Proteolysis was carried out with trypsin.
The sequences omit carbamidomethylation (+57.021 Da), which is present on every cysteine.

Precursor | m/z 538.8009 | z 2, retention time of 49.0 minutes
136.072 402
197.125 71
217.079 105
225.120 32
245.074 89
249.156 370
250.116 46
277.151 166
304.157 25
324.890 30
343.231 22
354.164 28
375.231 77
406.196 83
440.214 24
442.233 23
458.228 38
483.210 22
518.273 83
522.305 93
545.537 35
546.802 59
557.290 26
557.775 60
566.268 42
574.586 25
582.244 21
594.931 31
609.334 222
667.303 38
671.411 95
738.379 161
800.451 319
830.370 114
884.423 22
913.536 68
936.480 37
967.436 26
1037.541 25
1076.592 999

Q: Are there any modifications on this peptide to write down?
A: No modifications to list.

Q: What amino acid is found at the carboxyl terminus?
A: Lysine (K)

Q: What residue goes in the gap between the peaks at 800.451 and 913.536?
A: The separation is 113.085, consistent with leucine or isoleucine (L/I) at residue mass 113.084.

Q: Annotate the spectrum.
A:
- y3, 343.23
- y6, 671.41
- y7, 800.45
- y8, 913.54
- b2, 277.15
- b3, 406.20
- a2, 249.16
- precursor, 1076.59

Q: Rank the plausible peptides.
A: YLEISQVPK
Conf.: near certain, 98%

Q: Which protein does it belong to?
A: Metalloendopeptidase (CSP5_0149, A0A1N5SAY5), residues 265 to 273; number of other genes with the same peptide: 1.